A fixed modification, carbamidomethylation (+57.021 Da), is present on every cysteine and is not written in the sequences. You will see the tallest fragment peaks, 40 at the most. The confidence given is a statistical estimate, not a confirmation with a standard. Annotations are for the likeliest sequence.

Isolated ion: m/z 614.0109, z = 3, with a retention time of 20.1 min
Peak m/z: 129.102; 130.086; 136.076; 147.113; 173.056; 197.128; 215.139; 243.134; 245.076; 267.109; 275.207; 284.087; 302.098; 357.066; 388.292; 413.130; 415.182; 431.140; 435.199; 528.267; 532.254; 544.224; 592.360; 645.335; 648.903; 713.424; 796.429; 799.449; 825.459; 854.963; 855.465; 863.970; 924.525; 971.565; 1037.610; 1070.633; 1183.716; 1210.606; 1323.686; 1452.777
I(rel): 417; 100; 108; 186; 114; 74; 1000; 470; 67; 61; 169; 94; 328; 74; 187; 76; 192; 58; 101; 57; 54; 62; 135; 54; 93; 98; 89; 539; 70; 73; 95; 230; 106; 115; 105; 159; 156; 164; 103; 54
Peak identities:
  147.113 y1 +K
  275.207 y2 +K
  388.292 y3 +L
  971.565 y8
  1070.633 y9 +V
  1183.716 y10 +I
  592.360 y10 2+
  648.903 y11 2+ +I
  713.424 y12 2+ +E
  799.449 y14 2+ +GD
  863.970 y15 2+ +E
  243.134 b2 +LE
  415.182 b4 +GD
  544.224 b5 +E
  129.102 y1-H2O
  130.086 y1-NH3
  854.963 y15-H2O 2+
  215.139 a2
  173.056 int(GD)
  245.076 int(DE)
  284.087 int(EGD-H2O)
  302.098 int(EGD)
  431.140 int(EGDE)
  855.465 y15-H2O 2+ M+1
Leading candidate: LEGDEIIVTRPNDLKK (confident)
Modifications: none; Chemical formula: C80H138N22O27; Calculated mass: 1839.0102 Da; Mass error: +0.4 ppm; Intensity explained: 79%; Species: Roseburia intestinalis; Precursor neutral mass: 1839.011 Da

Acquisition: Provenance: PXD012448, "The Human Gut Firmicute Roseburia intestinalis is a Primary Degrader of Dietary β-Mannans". Taxon: Roseburia intestinalis L1-82. The sample: strain: L1-82; genome: PRJNA30005; medium: YCFA with 0.5% acetylated galactoglucomannan; time: mid-exponential phase. The protein sample was treated with trypsin for digestion. Peptides were fragmented with HCD and the spectra were recorded on Q Exactive.